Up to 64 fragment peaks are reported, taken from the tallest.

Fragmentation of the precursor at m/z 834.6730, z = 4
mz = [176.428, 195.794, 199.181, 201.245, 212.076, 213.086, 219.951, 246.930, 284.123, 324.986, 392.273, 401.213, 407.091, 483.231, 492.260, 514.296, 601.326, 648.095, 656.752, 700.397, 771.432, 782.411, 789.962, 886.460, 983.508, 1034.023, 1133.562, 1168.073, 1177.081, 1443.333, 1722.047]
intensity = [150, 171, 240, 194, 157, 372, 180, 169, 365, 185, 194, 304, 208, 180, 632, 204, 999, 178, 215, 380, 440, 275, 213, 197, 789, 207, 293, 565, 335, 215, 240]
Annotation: 199.181 = a2 | 213.086 = internal-PD | 284.123 = internal-APD | 401.213 = y3 | 492.260 = y9^2+ | 601.326 = y5 | 700.397 = y6 | 771.432 = y7 | 886.460 = y8 | 983.508 = y9 | 1168.073 = b23-18^2+ | 1177.081 = b23^2+
Call: LLAESESDRLATIGNHSALSESAPDAVSIPER
Confidence: tentative, 60%
Runners-up: something unlisted (tentative, 40%)
Observed mass: 3334.663 Da

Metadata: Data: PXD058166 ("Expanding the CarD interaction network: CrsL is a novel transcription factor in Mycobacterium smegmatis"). The sample was taken from Mycolicibacterium smegmatis. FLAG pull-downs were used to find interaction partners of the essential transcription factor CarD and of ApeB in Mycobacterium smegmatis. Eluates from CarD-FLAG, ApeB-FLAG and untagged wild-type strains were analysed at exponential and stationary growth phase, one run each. Experimental condition: material: cells; genotype: CarD-FLAG; treatment: anhydrotetracycline induction; dose: 1 ng/mL anhydrotetracycline; time: stationary phase (24 h); medium: Middlebrook 7H9 with 0.2% glycerol and 0.05% Tween 80; extract: anti-FLAG immunoprecipitation eluate. Cleavage enzyme: trypsin. Fragmentation: HCD; instrument: Orbitrap Fusion Lumos.